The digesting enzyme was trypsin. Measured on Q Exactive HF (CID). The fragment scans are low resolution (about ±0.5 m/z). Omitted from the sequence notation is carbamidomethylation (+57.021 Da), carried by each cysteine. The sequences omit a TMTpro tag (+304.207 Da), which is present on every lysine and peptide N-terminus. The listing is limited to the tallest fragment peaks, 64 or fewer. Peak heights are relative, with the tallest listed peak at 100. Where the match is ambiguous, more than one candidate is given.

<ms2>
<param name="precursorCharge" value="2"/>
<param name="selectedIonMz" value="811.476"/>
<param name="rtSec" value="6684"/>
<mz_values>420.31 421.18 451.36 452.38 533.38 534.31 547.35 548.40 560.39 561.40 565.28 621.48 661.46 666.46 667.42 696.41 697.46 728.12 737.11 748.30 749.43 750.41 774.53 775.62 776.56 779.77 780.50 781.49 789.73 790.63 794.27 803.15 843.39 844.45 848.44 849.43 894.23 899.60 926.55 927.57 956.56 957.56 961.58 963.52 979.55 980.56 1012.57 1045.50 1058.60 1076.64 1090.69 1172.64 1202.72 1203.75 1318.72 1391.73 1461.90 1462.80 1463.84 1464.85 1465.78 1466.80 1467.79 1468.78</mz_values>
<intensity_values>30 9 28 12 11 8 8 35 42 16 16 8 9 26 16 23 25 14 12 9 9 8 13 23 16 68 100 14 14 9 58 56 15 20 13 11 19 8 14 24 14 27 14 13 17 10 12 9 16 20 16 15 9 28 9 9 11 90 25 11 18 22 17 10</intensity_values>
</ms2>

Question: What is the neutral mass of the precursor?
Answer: Computed: 1620.937 Da. Method: (m/z − 1.00728) × 2.

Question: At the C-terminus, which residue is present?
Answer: Lysine [K].

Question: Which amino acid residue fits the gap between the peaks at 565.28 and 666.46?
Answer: The spacing comes out at 101.18. That corresponds to threonine (T), residue mass 101.05.

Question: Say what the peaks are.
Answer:
- 420.31: b1
- 421.18: b1 13C
- 451.36: y1
- 452.38: y1 13C
- 533.38: b2
- 547.35: y2-H2O
- 548.40: y2-NH3
- 565.28: y2
- 666.46: y3
- 696.41: b3
- 779.77: y4
- 843.39: b4
- 926.55: y5
- 956.56: b5
- 1202.72: y7

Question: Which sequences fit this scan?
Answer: DLYFLTNK
P(correct): 0.99

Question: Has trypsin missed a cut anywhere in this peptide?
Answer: Count: 0.

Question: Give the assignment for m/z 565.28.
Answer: At m/z 565.28: y2, corresponding to the last 2 residues (NK), charge 1+.

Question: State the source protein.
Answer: Protein EFR3 homolog A (EFR3A, Q14156), residues 657 to 664.